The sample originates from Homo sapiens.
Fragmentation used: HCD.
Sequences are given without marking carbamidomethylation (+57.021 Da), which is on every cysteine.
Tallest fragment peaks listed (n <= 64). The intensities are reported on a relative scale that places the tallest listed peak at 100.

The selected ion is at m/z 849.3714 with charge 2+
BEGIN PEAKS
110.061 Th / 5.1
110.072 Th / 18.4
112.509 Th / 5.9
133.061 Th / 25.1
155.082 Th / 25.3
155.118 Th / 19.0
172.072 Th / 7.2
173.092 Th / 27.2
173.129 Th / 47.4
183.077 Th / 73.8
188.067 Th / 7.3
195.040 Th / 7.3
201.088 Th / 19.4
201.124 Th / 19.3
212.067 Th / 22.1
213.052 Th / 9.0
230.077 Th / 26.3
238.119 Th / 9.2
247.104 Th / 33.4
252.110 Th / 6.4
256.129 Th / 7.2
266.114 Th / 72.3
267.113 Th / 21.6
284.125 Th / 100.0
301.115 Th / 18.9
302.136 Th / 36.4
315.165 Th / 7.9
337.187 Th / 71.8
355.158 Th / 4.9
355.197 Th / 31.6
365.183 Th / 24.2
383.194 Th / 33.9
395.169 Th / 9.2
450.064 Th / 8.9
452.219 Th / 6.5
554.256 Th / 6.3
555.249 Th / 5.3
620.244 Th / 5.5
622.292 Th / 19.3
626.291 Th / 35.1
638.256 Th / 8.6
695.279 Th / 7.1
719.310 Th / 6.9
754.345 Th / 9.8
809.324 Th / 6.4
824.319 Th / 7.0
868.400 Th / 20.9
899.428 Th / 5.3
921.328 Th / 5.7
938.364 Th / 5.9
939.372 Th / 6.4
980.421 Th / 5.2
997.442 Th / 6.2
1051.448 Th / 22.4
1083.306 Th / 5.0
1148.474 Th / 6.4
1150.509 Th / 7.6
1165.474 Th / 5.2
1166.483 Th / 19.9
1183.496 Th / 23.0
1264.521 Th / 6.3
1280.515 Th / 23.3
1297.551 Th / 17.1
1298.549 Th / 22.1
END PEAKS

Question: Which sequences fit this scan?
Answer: EATVNGEENGAHEINN
Reliability: 99%
Next best: -

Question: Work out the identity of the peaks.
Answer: Imm-H at 110.072, y(1) at 133.061, int(NG) at 172.072, a(2) at 173.092, int(TV-CO) at 173.129, b(2)-H2O at 183.077, b(2) at 201.088, int(TV) at 201.124, y(2)-NH3 at 230.077, y(2) at 247.104, b(3)-H2O at 284.125, int(NGE) at 301.115, b(3) at 302.136, int(TVN) at 315.165, b(4)-H2O at 383.194, int(GAHE) at 395.169, b(6)-H2O at 554.256, b(6)-NH3 at 555.249, y(5) at 626.291, y(7) at 754.345, y(8) at 868.400, y(9)-NH3 at 980.421, y(9) at 997.442, y(11)-H2O at 1165.474, y(11)-NH3 at 1166.483, y(11) at 1183.496, y(12)-NH3 at 1280.515, y(12) at 1297.551, y(12)+i at 1298.549

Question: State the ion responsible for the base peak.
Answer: The identity of the m/z 284.125 peak is b(3)-H2O: the first 3 residues (EAT), charge 1+ after loss of water.